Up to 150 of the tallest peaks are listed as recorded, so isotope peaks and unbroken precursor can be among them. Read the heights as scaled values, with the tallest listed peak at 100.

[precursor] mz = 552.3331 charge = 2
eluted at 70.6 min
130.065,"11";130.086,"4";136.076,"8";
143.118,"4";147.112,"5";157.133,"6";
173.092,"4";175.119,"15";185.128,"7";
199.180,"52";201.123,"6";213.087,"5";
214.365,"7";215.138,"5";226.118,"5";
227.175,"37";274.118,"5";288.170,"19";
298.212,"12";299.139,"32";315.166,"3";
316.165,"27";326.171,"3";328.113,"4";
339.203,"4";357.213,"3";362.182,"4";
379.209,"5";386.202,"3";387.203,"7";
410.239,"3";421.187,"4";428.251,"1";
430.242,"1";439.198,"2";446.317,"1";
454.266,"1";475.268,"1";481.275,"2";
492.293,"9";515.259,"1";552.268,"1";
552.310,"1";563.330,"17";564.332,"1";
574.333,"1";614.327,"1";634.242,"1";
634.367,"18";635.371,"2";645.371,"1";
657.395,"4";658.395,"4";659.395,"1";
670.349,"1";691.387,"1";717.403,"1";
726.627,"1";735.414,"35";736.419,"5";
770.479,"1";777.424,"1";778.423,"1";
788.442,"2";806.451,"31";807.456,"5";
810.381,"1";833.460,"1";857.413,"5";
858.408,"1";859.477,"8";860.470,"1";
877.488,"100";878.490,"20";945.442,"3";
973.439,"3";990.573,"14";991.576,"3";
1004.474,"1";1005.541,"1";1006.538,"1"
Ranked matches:
1. ILAATAALFGR (99%)
Formula: C51H86N14O13 | Precursor mass error: +1.6 ppm | Share of listed intensity explained: 66% | Backbone bonds with an ion: 9 of 10 | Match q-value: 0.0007 | Observed mass: 1102.652 Da | Order taken from the database: F9-G10
Annotation:
LA-CO internal: 157.13
AT internal: 173.09
y1: 175.12
LA internal: 185.13
a2: 199.18
b2: 227.18
b3: 298.21
AATA internal: 315.17
LAAT internal: 357.21
y3-NH3: 362.18
y3: 379.21
y9-H2O++: 430.24
y4-NH3: 475.27
y4: 492.29
y5: 563.33
y5 iso1: 564.33
y6: 634.37
y6 iso1: 635.37
y7-H2O: 717.40
y7: 735.41
y7 iso1: 736.42
y8-H2O: 788.44
y8: 806.45
y8 iso1: 807.46
y9-H2O: 859.48
y9: 877.49
y9 iso1: 878.49
y10: 990.57
y10 iso1: 991.58

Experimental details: The sample: organism: Homo sapiens (ancient); material: dental calculus; extract: demineralized, SP3 protein extraction. Digested with trypsin. Which instrument? Q Exactive.